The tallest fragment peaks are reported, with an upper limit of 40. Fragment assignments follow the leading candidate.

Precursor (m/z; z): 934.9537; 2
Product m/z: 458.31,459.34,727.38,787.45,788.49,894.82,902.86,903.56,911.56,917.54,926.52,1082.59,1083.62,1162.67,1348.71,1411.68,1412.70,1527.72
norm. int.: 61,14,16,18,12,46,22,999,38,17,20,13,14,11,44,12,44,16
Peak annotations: {"b2+ +(+229.16)-LD": 458.31, "b6+": 1082.59, "b2+ isotope": 459.34}
Plausible peptides:
- (+229.16)-LDWM(+15.99)YQGPGGMVNR [60%]
Measured neutral mass: 1867.893 Da

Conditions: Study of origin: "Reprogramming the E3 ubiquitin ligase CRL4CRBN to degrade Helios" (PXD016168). The sample is from Homo sapiens. Sample conditions: run type: fraction series; strain: Jurkat; material: cells; health: T-cell acute lymphoblastic leukemia cell line; time: 4 hours; tmt channels: vehicle (DMSO) x3, ALV1 1 µM, ALV2 1 µM; fraction: 24. enzyme=trypsin. Peptides were fragmented with CID and the spectra were recorded on Orbitrap Fusion Lumos. MS2 resolution: low (0.5 m/z tolerance).